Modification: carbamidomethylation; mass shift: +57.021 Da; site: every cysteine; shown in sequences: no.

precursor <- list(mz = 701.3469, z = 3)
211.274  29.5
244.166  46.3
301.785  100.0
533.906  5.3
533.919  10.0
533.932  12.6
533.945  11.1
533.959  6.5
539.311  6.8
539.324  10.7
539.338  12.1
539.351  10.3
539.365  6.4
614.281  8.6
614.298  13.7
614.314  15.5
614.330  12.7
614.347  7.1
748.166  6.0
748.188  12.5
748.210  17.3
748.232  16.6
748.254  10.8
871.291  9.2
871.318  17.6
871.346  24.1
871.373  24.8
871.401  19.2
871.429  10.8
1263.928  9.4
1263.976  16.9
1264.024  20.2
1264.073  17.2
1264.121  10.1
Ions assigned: y2 +PK at 244.17, y7 at 871.37, b6 at 614.31
Top candidate: SDINALILDYLMM[+15.9949]EGYPK - speculative or SDINALILDYLM[+15.9949]MEGYPK - speculative
Same sequence; the site is what is uncertain.

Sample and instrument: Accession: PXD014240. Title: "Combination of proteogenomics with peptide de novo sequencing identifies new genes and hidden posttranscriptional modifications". The sample comes from Sordaria macrospora. Sample details: strain: R19027 (wild type); genotype: wild type; genome: PRJNA391581; material: mycelium; time: 7 days; medium: BMM liquid medium; method: trypsin digestion, pH 8. Protease for the digest: trypsin.